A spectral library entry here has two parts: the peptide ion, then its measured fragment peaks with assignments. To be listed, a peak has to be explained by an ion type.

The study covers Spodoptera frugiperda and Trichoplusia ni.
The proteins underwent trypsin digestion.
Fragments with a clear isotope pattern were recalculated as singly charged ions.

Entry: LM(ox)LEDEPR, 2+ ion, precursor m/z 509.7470
    175.119=0.04 y1
    197.129=0.09 b2-64
    233.133=0.04 a2
    255.145=0.04 y2-17
    261.127=0.14 b2
    272.172=0.28 y2
    374.209=0.02 b3
    401.213=0.08 y3
    453.204=0.04 y7^2+
    516.240=0.11 y4
    645.283=0.27 y5
    683.324=0.02 b6-64
    758.369=1.00 y6
    841.401=0.05 y7-64
    905.405=0.09 y7
P(correct): 0.99

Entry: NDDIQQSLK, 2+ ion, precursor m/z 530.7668
    129.101=0.16 y1-18
    147.113=0.29 y1
    202.082=0.28 a2
    230.079=0.50 b2
    231.060=0.21 DD internal
    345.103=0.22 b3
    347.230=0.29 y3
    457.276=0.19 y4-18
    475.287=0.36 y4
    585.336=0.18 y5-18
    586.326=0.38 y5-17
    603.345=0.60 y5
    716.437=0.25 y6
    831.458=1.00 y7
P(correct): 0.99

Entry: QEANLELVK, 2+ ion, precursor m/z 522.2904
    129.102=0.30 y1-18
    130.086=0.31 y1-17
    147.113=0.96 y1
    230.113=0.29 a2
    240.096=0.18 b2-18
    241.082=0.35 b2-17
    246.182=0.43 y2
    312.119=0.09 b3-17
    359.267=0.39 y3
    426.160=0.10 b4-17
    488.310=0.39 y4
    539.250=0.13 b5-17
    601.396=0.51 y5
    667.304=1.00 b6-18
    698.409=0.09 y6-17
    715.437=0.54 y6
    780.385=0.79 b7-18
    786.471=0.92 y7
    915.517=0.13 y8
P(correct): 0.99

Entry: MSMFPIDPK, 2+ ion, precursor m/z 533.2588
    120.081=0.29 imm(F)
    129.102=0.06 y1-18
    147.113=0.14 y1
    191.085=0.26 a2
    201.070=0.06 b2-18
    219.080=0.36 b2
    244.166=1.00 y2
    326.171=0.52 PID internal
    332.111=0.28 b3-18
    350.118=0.06 b3
    473.243=0.21 FPID internal
    569.330=0.82 y5
    716.395=0.32 y6
    847.442=0.20 y7
    934.468=0.43 y8
P(correct): 0.99